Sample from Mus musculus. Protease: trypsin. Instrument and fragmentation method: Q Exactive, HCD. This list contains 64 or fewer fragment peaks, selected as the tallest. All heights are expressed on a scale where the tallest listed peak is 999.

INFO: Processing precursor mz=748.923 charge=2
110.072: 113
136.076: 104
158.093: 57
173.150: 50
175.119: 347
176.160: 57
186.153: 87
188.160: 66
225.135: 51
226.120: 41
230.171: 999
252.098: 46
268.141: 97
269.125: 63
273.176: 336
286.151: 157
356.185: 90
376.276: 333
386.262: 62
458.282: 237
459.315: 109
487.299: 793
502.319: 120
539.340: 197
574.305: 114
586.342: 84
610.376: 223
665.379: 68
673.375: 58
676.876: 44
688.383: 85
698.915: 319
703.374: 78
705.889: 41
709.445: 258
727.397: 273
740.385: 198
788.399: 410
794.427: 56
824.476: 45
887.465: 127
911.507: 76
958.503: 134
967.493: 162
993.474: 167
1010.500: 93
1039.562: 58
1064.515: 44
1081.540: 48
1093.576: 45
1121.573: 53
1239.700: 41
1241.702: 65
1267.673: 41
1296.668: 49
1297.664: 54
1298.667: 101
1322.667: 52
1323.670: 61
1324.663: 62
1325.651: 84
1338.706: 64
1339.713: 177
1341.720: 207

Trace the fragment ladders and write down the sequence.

Precursor at m/z 748.923 and 2+, hence neutral mass 1495.831 Da.

y ions read from the C-terminal end; the starting point is water plus a proton (19.018):
y1 376.276: +357.258 = K(+229.16)
y2 539.340: +163.064 = Y
y3 610.376: +71.036 = A
y4 709.445: +99.069 = V
y5 824.476: +115.031 = D
y6 911.507: +87.031 = S
y7 1039.562: +128.055 = Q
The gap from the last y ion to the whole peptide (MH+) is 457.28, which corresponds to a gap consistent with D + L/I, or E + V, after taking off the terminal +229.16

The b-ion series, read from the N-terminus, with a start of 1.007 (one proton):
b(n) 458.282: +457.275 = a gap consistent with D + L/I, or E + V, or M + P, after taking off the terminal +229.16
b(n) 586.342: +128.060 = Q
b(n) 673.375: +87.033 = S
b(n) 788.399: +115.024 = D
b(n) 887.465: +99.066 = V
b(n) 958.503: +71.038 = A
b(n) 1121.573: +163.070 = Y
From: last b ion; to: whole peptide (MH+ - H2O); difference: 357.26 = K(+229.16)

These steps get as far as [457.275]QSDVAYK(tmt), leaving the gaps open.

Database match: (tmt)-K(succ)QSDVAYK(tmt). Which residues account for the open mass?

(tmt)-K(succ) weighs 457.274, for the gap of 457.275.
Its calculated mass is 1495.829 Da, and the precursor gives 1495.831.

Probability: 90%
Ion assignments:
Imm-Y: 136.076
cleaved tag: 230.171
y1: 376.276
b1: 458.282
y2: 539.340
b2: 586.342
y3: 610.376
b3: 673.375
y4: 709.445
b4: 788.399
y5: 824.476
b5: 887.465
y6: 911.507
b6: 958.503
y7: 1039.562
a7: 1093.576
b7: 1121.573